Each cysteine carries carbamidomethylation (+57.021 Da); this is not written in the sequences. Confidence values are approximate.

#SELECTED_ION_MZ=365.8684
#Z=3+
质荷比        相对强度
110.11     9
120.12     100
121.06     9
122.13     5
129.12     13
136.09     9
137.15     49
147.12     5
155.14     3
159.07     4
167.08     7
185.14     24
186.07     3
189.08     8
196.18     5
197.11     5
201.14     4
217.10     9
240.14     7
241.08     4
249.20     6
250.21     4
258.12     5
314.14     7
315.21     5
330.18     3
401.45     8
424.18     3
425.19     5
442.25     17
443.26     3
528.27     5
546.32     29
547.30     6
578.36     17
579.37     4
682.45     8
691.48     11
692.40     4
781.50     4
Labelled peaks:
ion	m/z
Imm-F	120.12
y1	185.14
a2	249.20
y2	314.14
y6-H2O++	401.45
y3-H2O	424.18
y3-NH3	425.19
y3	442.25
y3 isotope	443.26
y4	578.36
y4 isotope	579.37
y5	691.48
y5 isotope	692.40
Hits:
1. FEQLK(+8.01)QER(+10.01)	99%
Mods: a heavy SILAC label on K5 and a heavy SILAC label on R8 | Chemical formula: C35[13C]12H76N8[15N]6O15 | Calculated monoisotopic mass: 1094.5839 Da | Precursor mass error: -0.5 ppm | From protein: Polyadenylate-binding protein 4 (PABPC4, Q13310) | Location: 280-287 | Measured neutral mass: 1094.583 Da | Residues whose order the peaks leave open: F1-Q3

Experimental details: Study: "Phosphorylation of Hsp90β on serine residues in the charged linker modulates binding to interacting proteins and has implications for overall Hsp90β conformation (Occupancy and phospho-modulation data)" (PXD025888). Source species: Homo sapiens. The peptides were measured on Orbitrap Fusion. The fragment scans are low resolution (about ±0.5 m/z).